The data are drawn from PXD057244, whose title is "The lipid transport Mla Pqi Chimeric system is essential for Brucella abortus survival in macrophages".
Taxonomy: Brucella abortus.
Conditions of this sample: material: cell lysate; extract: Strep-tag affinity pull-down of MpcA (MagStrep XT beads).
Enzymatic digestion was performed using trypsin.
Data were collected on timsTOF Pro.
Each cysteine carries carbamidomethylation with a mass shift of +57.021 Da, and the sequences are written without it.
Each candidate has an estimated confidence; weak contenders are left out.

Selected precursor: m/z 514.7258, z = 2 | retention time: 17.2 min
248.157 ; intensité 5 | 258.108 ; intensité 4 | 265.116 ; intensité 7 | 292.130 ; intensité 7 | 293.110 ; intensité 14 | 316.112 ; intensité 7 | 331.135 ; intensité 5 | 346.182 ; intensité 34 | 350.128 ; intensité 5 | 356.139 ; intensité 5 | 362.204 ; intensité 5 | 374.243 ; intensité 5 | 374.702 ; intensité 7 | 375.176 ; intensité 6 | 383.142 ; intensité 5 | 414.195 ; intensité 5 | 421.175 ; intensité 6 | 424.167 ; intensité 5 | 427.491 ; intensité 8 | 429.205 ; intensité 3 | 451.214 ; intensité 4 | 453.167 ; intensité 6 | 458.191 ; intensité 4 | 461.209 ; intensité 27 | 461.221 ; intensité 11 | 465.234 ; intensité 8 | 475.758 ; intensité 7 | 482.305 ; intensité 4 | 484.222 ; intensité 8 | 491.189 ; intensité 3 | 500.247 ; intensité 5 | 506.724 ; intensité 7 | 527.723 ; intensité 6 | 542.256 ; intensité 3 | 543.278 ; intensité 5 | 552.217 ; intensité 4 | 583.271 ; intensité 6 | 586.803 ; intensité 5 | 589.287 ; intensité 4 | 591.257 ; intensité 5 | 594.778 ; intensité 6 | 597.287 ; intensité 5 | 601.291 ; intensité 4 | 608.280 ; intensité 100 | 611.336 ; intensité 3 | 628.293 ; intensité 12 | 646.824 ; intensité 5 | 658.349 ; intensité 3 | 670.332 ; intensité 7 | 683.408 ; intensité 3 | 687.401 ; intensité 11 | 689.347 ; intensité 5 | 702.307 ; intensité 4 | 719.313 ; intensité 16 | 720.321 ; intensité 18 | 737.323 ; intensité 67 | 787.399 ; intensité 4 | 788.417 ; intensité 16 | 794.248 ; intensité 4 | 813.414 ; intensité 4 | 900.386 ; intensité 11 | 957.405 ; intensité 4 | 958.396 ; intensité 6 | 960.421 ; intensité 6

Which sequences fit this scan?
- AGYEFDGNR (confidence 99%)

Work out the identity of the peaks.
292.13	b3
346.18	y3
421.18	b4
461.21	y4
591.26	y5-17
608.28	y5
719.31	y6-18
737.32	y6
900.39	y7
957.41	y8

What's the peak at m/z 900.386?
You are looking at y7 at m/z 900.386, which corresponds to the last 7 residues (YEFDGNR), charge 1+.